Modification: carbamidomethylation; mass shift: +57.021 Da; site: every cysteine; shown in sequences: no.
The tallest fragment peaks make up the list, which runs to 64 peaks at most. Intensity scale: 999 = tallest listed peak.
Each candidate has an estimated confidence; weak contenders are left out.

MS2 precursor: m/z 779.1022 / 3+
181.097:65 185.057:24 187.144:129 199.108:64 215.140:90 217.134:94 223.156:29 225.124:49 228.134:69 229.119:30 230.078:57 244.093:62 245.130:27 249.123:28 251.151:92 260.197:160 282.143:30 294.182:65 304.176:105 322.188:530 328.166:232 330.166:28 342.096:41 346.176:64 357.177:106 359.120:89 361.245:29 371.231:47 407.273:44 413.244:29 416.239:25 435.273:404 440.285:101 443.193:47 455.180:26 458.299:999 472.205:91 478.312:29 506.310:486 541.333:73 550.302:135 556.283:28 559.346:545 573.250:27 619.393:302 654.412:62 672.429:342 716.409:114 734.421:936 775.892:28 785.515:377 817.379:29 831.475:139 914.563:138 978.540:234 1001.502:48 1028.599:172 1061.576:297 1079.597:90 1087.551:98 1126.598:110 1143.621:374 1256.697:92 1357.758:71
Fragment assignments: 181.097 is internal TP-H2O, 187.144 is internal TI-CO, 199.108 is internal TP, 215.140 is internal TI, 217.134 is internal PF-CO, 223.156 is internal IH-CO, 229.119 is internal ID, 230.078 is internal DN, 244.093 is internal NE, 245.130 is internal PF, 249.123 is internal FT, 251.151 is internal IH, 260.197 is y2, 304.176 is b3-H2O, 322.188 is b3, 328.166 is internal PFT-H2O, 330.166 is internal TID, 346.176 is internal PFT, 357.177 is internal NEL, 359.120 is internal DNE, 361.245 is y3, 416.239 is b8 2+, 435.273 is b4, 440.285 is y4-H2O, 458.299 is y4, 472.205 is internal IDNE, 478.312 is a5, 506.310 is b5, 541.333 is y5-H2O, 559.346 is y5, 619.393 is b6, 672.429 is y6, 716.409 is b7-H2O, 734.421 is b7, 775.892 is b14 2+, 785.515 is y7, 831.475 is b8, 914.563 is y8, 978.540 is b9, 1028.599 is y9, 1061.576 is b10-H2O, 1079.597 is b10, 1126.598 is y10-NH3, 1143.621 is y10, 1357.758 is y12
Shortlist:
- AIHLAIDPFTIDNELLTPTLK [0.99]
Modified residues: none
Formula: C108H175N25O32
Explained intensity: 90%
Bond coverage: 17 of 20
Observed mass: 2334.285 Da

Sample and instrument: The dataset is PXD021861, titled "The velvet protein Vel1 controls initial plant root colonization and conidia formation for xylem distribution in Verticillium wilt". The sample was taken from Verticillium dahliae JR2. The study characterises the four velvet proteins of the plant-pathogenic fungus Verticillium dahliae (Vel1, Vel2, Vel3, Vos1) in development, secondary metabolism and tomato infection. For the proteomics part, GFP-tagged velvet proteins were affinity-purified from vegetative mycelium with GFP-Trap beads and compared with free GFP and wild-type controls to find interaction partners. Proteins were cut into peptides with trypsin. The peptides were measured on Q Exactive HF. Fragment peaks have been charge-reduced to 1+ wherever their charge could be determined.